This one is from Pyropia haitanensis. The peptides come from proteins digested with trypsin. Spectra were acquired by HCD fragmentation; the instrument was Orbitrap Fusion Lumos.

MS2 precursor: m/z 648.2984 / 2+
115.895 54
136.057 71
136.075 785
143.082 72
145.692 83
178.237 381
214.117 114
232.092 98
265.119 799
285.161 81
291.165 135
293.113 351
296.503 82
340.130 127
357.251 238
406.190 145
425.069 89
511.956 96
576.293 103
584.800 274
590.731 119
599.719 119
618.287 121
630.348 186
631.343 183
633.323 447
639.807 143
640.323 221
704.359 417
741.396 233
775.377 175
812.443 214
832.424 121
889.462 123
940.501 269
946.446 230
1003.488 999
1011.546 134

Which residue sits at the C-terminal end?
K, lysine.

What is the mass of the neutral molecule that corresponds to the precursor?
1294.582 Da, calculated as (m/z − 1.00728) × 2.

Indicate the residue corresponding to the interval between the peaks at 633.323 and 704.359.
Gap of 71.036 observed, consistent with residue mass 71.037 for alanine (A).

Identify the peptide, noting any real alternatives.
YEGGGGAAGGLDGSK (prob. 0.99)

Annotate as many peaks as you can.
y3	291.165
y4	406.190
y6	576.293
y7	633.323
y8	704.359
y10	832.424
y12	946.446
y13	1003.488
b2	293.113
a2	265.119
internal AA	143.082
imm Y	136.075

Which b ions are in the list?
b2.

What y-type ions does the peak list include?
y3, y4, y6, y7, y8, y10, y12 and y13.